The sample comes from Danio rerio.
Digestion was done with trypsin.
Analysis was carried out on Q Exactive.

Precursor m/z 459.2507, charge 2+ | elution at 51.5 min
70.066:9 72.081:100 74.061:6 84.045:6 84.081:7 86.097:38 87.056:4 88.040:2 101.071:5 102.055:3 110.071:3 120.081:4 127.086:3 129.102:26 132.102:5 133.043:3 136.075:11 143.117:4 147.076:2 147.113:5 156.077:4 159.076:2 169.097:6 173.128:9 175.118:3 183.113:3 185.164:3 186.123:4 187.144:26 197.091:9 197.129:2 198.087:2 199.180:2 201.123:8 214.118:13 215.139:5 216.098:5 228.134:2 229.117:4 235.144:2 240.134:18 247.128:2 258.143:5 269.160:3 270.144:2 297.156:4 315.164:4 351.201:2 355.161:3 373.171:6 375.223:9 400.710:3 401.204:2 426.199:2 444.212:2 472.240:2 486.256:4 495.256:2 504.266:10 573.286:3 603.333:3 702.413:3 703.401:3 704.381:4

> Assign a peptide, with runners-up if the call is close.
1. VNTVEKDL (99%)

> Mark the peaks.
immonium V (72.081); immonium T (74.061); immonium E-H2O (84.045); immonium K-NH3 (84.081); immonium L/I (86.097); immonium N (87.056); immonium D (88.040); immonium E (102.055); y1 (132.102); TV-CO internal (173.128); TV-H2O internal (183.113); a2 (186.123); b2-NH3 (197.091); NT-H2O internal (198.087); TV internal (201.123); b2 (214.118); NT internal (216.098); y2-H2O (229.117); EK-H2O internal (240.134); y2 (247.128); EK internal (258.143); b3-H2O (297.156); b3 (315.164); EKD-H2O internal (355.161); EKD internal (373.171); y3 (375.223); y7-H2O^2 (400.710); y7-NH3^2 (401.204); VEKD internal (472.240); y4-H2O (486.256); y4 (504.266); y5 (603.333); y6 (704.381)

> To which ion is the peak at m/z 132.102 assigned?
The peak at m/z 132.102 is assigned to y1, which represents the last residue (L), charge 1+.

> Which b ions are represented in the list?
b2 and b3.

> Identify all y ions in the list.
y1, y2, y3, y4, y5 and y6.

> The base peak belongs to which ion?
You are looking at immonium V at m/z 72.081, which corresponds to the immonium ion of valine.